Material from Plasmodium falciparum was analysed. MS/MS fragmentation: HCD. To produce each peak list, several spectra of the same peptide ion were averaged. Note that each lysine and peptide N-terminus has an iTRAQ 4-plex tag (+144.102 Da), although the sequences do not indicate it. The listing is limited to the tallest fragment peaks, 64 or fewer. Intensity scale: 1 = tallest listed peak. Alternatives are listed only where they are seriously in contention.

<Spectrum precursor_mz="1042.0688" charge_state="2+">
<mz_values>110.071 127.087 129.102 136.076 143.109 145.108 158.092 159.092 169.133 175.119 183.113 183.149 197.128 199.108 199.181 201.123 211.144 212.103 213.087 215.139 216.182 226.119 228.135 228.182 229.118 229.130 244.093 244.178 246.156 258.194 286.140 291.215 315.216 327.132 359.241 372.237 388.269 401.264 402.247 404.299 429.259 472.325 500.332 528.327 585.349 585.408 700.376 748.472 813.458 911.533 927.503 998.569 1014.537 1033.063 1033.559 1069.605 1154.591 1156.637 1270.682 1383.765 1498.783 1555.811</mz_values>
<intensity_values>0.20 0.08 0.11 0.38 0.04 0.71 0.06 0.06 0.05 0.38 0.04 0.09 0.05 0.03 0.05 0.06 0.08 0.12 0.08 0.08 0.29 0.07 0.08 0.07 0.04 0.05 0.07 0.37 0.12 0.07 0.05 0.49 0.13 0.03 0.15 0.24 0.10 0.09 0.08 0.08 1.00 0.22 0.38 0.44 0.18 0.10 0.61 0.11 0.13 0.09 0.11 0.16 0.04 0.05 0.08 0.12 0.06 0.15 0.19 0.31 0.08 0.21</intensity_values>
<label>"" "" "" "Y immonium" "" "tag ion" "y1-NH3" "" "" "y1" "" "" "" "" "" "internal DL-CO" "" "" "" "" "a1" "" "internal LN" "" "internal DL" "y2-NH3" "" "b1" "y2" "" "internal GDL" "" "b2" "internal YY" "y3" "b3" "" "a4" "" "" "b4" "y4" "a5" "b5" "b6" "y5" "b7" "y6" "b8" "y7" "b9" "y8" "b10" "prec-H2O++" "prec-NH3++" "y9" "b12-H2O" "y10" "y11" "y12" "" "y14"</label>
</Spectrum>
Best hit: VAGGVGDLNSASYYILLAR 99%
Modified residues: only the fixed ones
Formula: C91[13C]3H151N24[15N]O28
Residues the ladder does not order: none